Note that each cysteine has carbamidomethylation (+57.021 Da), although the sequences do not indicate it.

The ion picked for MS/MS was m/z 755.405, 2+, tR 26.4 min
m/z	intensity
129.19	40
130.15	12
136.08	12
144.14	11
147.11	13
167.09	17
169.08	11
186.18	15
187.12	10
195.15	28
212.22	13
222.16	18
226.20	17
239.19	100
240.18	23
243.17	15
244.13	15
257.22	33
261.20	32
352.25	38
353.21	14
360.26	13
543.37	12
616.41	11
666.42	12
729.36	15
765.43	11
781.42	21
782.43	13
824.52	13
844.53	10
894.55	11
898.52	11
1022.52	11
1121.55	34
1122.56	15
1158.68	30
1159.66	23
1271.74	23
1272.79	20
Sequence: THLSNIDIQQVNK
Confidence in the match: 99%
Runners-up: -
Mods: none | Monoisotopic mass: 1508.7947 Da | Share of listed intensity explained: 61% | Cleavages seen: 9 of 12 | From protein: Metalloendopeptidase (A0A913X823) | Residues: 213-225 | Taxon: Exaiptasia diaphana | Order not fixed by the main ion series: T1-H2, S4-I6
What each peak is:
147.11: y1
261.20: y2
360.26: y3
616.41: y5
729.36: y6
844.53: y7
1158.68: y10
1271.74: y11
239.19: b2
352.25: b3
666.42: b6
781.42: b7
894.55: b8
1022.52: b9
129.19: y1-H2O
243.17: y2-H2O
244.13: y2-NH3
222.16: b2-NH3
782.43: b7 13C
1159.66: y10 13C
1272.79: y11 13C

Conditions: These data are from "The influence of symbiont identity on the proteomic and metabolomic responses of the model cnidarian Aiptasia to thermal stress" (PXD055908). The sample was taken from Exaiptasia diaphana. Recorded for this sample: material: host tissue fraction (symbionts removed). The peptides result from digestion with trypsin. These are HCD spectra acquired on Orbitrap Fusion Lumos. Fragment tolerance: 0.5 m/z.